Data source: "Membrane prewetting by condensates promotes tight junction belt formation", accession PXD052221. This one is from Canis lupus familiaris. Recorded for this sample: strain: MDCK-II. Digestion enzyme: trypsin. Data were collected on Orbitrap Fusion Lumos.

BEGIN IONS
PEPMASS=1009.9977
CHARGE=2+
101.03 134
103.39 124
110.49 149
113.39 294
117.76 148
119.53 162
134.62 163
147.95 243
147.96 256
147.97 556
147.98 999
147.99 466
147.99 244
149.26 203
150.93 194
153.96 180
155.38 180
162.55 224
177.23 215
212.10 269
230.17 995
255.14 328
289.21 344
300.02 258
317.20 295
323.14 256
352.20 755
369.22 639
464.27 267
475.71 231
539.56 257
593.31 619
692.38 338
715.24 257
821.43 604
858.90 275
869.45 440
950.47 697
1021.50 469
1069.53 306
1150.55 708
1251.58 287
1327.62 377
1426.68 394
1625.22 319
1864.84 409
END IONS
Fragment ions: 369.22 = y3; 869.45 = y8; 1069.53 = y10; 1327.62 = y12; 1426.68 = y13; 317.20 = b1; 464.27 = b2; 593.31 = b3; 692.38 = b4; 821.43 = b5; 950.47 = b6; 1021.50 = b7; 1150.55 = b8; 1251.58 = b9; 255.14 = y2-NH3; 352.20 = y3-NH3; 289.21 = a1; 212.10 = int PN; 230.17 = cleaved tag
Sequence: (+229.16)-SFEVEEAETPNSTPPR (99%)
PTMs: a TMT 6/10/11-plex tag on the N-terminus
Elemental formula: C84[13C]4H136N21[15N]O32
Theoretical neutral mass: 2017.9796 Da